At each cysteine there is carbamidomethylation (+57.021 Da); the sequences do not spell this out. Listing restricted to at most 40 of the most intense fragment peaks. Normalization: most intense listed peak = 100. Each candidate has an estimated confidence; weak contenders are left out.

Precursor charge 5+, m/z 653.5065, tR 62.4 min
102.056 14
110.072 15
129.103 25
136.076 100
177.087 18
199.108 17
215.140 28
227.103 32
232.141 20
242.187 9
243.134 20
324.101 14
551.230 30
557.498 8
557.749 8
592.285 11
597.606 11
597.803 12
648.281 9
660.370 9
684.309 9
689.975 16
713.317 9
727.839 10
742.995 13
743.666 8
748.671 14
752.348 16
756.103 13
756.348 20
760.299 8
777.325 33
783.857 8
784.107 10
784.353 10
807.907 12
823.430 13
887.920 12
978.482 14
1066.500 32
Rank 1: IENGVQACHPTGCGHCLANGGLHYVTLDGR
How sure: 60%
Lower-ranked matches: another sequence or form (prob. 40%)
Observed mass: 3262.496 Da
Peak identities:
- 102.056: imm. E
- 110.072: imm. H
- 136.076: imm. Y
- 215.140: a2
- 232.141: y2
- 243.134: b2
- 660.370: y6
- 752.348: y21+++
- 823.430: y7

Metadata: The sample was prepared from Mus musculus. Sample details: genotype: wild type; health: healthy. Proteolysis: trypsin. These are HCD spectra acquired on Q Exactive HF-X.